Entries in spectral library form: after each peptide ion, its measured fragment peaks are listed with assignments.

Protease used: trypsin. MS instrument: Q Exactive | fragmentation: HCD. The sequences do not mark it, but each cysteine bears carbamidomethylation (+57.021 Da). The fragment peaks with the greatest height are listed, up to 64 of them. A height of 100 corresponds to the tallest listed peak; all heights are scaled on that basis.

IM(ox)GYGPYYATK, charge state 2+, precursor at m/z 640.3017
```
120.081  10;
127.087  4;
129.103  32 "y1-H2O";
130.087  16 "y1-NH3";
136.076  41 "imm Y";
141.066  5;
143.118  5;
147.113  21 "y1";
169.097  7;
169.133  12;
170.093  5;
171.150  4;
175.119  5;
177.069  4;
180.102  100;
181.061  17;
182.067  5;
185.165  4;
186.124  6;
197.093  5;
197.129  21 "b2-CH4SO";
199.181  7;
205.064  9;
213.159  5;
214.119  16;
219.115  10;
227.176  5;
230.150  5 "y2-H2O";
233.129  7 "a2";
234.145  7;
244.100  6;
248.161  12 "y2";
254.149  6 "b3-CH4SO";
261.126  24 "b2";
262.086  18;
278.149  5;
304.130  5;
318.147  17 "b3";
319.197  14 "y3";
335.170  4;
360.195  4;
368.125  9 "int M(ox)GY";
404.249  11;
424.187  4 "int PYY";
428.288  12;
453.215  9;
482.262  16 "y4";
552.253  5;
712.374  20;
719.366  4;
742.383  13 "y6";
790.408  4;
799.396  27 "y7";
804.445  5;
849.436  4;
906.455  8;
918.492  11;
962.466  6 "y8";
1004.515  5;
1017.557  6;
1019.481  38 "y9";
1029.471  4;
1090.575  7;
1102.527  7 "y10-CH4SO"
```
Chance of being right: 0.99

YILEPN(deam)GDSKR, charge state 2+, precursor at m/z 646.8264
```
129.102  14;
130.086  3;
136.076  65 "imm Y";
143.118  4;
147.113  5;
153.624  4;
175.119  32 "y1";
176.020  3;
185.128  7;
195.088  5;
199.180  4 "int IL-CO";
215.139  16 "int LE-CO";
227.176  4 "int IL";
243.134  13 "int LE";
245.479  4;
249.159  100 "a2";
249.184  6;
258.087  4;
259.141  5 "b2-H2O";
277.154  63 "b2";
293.114  4;
308.169  5;
344.165  4;
387.690  17 "y7++";
390.243  31;
443.707  5;
446.272  4;
470.480  4;
501.279  14;
502.272  4;
562.293  36 "y5";
571.291  3;
628.321  4;
629.305  4;
660.296  4 "y6-NH3";
677.321  26 "y6";
756.362  11 "y7-H2O";
774.373  75 "y7";
903.417  10 "b8";
915.489  7;
1016.502  32 "y9";
1156.606  4;
1252.598  4
```
Chance of being right: 0.99

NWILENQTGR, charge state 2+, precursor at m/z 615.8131
```
120.081  27;
129.102  31;
130.065  36;
130.086  7;
132.080  7;
136.076  12;
142.061  16;
143.118  5;
147.113  13;
157.134  16;
159.092  43 "imm W";
166.086  4;
169.076  19;
171.113  5;
171.149  9;
175.119  15 "y1";
183.113  7;
183.149  9;
185.128  9;
185.165  8;
187.086  8;
197.129  5;
199.144  10;
201.123  20;
211.144  5;
217.138  8;
223.108  7;
226.119  4;
232.141  6 "y2";
239.081  9;
244.165  14;
255.148  5;
256.108  22;
260.196  4;
272.176  9;
273.134  100 "a2";
282.182  4;
283.119  14 "b2-H2O";
284.102  15 "b2-NH3";
284.196  8;
285.156  5;
301.095  4;
301.129  46 "b2";
333.188  6 "y3";
346.184  11;
355.234  6;
356.237  10;
365.186  5;
369.192  6;
414.214  28 "b3";
461.208  5;
525.338  4;
575.289  34 "y5";
641.365  5;
660.322  4;
686.321  6 "y6-H2O";
704.332  38 "y6";
718.367  5;
800.394  5 "y7-NH3";
817.416  95 "y7";
884.517  9;
900.495  4;
930.499  87 "y8";
1126.562  8
```
Chance of being right: 0.99

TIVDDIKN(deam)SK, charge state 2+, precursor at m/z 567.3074
```
120.081  5;
129.094  2;
129.103  31 "y1-H2O";
130.086  6 "y1-NH3";
131.082  2;
136.076  5;
142.123  5;
143.118  5;
144.485  2;
147.113  10 "y1";
169.134  3;
175.119  3;
181.098  2;
185.166  3;
186.087  2;
187.145  100 "a2";
188.751  2;
197.129  2 "b2-H2O";
199.108  4;
201.124  3;
215.140  26 "b2";
216.136  2 "y2-H2O";
220.950  3;
226.118  2;
231.113  4;
233.164  3;
234.145  15 "y2";
301.094  3;
314.324  2;
330.130  12 "int VDD";
349.172  11 "y3";
357.215  3 "int DIK";
394.178  3;
402.250  2;
415.221  5;
425.593  2;
443.217  3 "int IVDD";
470.489  3;
472.238  3 "int DDIK";
477.268  7 "y4";
544.268  3 "b5";
551.212  3;
571.314  2;
587.270  6;
590.352  6 "y5";
652.327  2;
686.334  10;
705.378  5 "y6";
820.408  5 "y7";
854.115  2;
919.475  18 "y8"
```
Chance of being right: 0.99

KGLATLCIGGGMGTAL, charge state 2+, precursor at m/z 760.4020
```
120.081  48;
129.103  44;
130.087  11;
132.102  26 "y1";
133.043  11 "imm C(cam)";
136.076  100;
141.066  17;
145.097  11;
147.113  22;
155.119  9;
157.134  21;
158.093  11;
159.076  24;
159.091  14;
169.134  12;
173.092  14;
175.119  18;
183.150  18;
185.165  16;
187.073  11;
197.128  13;
199.182  24;
201.124  12;
203.139  35 "y2";
207.113  55;
211.144  15;
212.103  27;
213.161  9;
215.140  27;
216.098  9;
225.124  10;
226.119  10;
227.176  9;
228.134  8 "int IGG";
235.109  53;
242.150  18 "int GLA";
268.167  10;
272.107  17;
306.145  32;
343.199  24 "y4-H2O";
370.245  19 "b4";
406.230  12;
566.369  10 "b6-H2O";
584.377  20 "b6";
606.314  16;
641.333  12;
716.305  9;
743.416  10;
744.408  31 "b7";
857.489  27 "b8";
872.468  8;
890.446  9;
931.498  11;
953.535  8;
962.484  26;
963.459  11;
971.542  12 "b10";
1020.466  9;
1028.557  73 "b11";
1148.560  12;
1159.596  21 "b12";
1216.604  11;
1219.600  16;
1299.675  13
```
Chance of being right: 0.99